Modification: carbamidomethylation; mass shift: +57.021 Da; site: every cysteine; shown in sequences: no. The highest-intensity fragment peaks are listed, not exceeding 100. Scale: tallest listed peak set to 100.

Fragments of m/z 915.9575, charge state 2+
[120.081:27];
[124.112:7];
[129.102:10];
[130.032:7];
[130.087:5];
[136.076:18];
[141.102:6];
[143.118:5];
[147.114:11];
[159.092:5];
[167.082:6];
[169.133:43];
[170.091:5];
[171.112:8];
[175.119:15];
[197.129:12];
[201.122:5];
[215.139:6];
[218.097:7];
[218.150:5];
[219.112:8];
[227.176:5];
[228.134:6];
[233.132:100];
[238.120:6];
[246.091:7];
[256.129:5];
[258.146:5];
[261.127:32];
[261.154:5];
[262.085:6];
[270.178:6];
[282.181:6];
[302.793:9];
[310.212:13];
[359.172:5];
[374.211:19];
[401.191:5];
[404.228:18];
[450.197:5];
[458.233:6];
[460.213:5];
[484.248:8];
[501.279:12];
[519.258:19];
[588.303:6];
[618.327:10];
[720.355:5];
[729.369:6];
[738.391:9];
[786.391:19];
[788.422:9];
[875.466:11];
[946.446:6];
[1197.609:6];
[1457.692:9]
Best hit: M(+15.99)IIGGFSAYSGLVDWAK
Reliability: 0.99
Other candidates: n/a
Chemical formula: C85H127N19O24S
Backbone bonds with an ion: 9 of 16
Observed mass: 1829.900 Da
Fragment annotation: y1 +K at 147.114, y2 +A at 218.150, y3 +W at 404.228, y4 +D at 519.258, y5 +V at 618.327, y7 +GL at 788.422, y8 +S at 875.466, y14 at 1457.692, y14++ at 729.369, b2 +M(+15.99)I at 261.127, b3 +I at 374.211, y1-H2O at 129.102, y1-NH3 at 130.087, y2-NH3 at 201.122, y14-H2O++ at 720.355, b2-CH4SO at 197.129, b3-CH4SO at 310.212, a2 at 233.132, internal IG-CO at 143.118, internal IG at 171.112, internal II at 227.176, internal IGG at 228.134, internal SGL at 258.146, imm(F) at 120.081, imm(Y) at 136.076, imm(W) at 159.092

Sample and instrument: Organisms in this study: Candida albicans and Proteus mirabilis HI4320. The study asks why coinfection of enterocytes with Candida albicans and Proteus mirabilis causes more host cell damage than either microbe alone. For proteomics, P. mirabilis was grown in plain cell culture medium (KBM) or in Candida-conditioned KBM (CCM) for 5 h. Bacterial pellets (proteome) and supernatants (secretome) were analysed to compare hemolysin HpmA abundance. Sample conditions: strain: HI4320; medium: KBM cell culture medium; treatment: none (unconditioned medium); time: 5 h. For digestion, trypsin was used. Note that the instrument was Q Exactive HF.